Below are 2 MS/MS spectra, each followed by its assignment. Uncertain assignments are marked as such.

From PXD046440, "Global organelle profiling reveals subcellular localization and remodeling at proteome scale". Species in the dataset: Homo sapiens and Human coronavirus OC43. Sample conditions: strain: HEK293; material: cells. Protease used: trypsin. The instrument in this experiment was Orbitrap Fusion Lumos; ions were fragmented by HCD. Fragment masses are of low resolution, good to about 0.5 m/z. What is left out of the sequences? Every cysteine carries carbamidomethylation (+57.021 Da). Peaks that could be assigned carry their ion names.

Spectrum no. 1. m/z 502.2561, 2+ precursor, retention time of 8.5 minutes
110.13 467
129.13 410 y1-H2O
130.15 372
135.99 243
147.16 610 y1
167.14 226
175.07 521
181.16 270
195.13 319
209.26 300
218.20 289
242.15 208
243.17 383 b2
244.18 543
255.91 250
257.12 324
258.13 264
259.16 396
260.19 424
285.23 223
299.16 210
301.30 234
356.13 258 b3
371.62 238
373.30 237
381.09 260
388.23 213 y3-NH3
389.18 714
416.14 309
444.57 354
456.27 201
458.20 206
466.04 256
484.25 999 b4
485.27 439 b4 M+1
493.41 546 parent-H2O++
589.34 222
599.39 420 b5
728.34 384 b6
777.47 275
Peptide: QNLKDEEK (about even); or KPEEDEKK picked at isotope +1 (less likely)
The fragments do not clearly separate these candidates.

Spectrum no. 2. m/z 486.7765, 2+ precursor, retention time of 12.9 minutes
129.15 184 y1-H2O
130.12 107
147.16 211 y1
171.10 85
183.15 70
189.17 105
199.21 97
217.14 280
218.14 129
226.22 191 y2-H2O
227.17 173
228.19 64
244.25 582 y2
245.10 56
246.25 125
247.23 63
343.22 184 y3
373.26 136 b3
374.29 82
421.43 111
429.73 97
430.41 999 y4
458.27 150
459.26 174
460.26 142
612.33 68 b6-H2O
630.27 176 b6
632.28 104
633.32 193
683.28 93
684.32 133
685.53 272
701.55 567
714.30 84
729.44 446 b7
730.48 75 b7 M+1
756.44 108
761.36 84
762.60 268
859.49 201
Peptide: TRDGLSVPK (about even); or TDRGLSVPK (about even)
The order of two neighbouring residues is in doubt.